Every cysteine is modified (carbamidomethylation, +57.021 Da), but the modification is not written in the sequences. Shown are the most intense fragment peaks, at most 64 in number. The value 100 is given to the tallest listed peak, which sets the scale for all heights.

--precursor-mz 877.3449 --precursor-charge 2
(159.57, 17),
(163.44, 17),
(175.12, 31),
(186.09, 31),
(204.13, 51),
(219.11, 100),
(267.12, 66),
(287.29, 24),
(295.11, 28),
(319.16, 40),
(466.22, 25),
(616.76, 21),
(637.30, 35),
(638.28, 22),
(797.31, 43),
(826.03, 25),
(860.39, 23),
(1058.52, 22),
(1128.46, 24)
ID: YMGQM[Oxidation]CGLCGNFDGK
Estimated confidence: high, 90%
PTMs: oxidation on M5
Calculated mass: 1752.6728 Da
Precursor error: +1.4 ppm
Bonds covered: 6 of 14
Measured neutral mass: 1752.675 Da
Order not shown by the fragments: Y1-M2, G3-L8, G10-N11, G14-K15
Interpreted peaks:
- 186.09: internal GQ
- 204.13: y2
- 267.12: a2
- 295.11: b2
- 319.16: y3
- 466.22: y4
- 637.30: y6
- 797.31: y7

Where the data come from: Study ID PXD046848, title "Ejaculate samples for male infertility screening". The analysed material came from Homo sapiens. Peptides were produced with trypsin as the protease. Mass spectrometer: Q Exactive HF.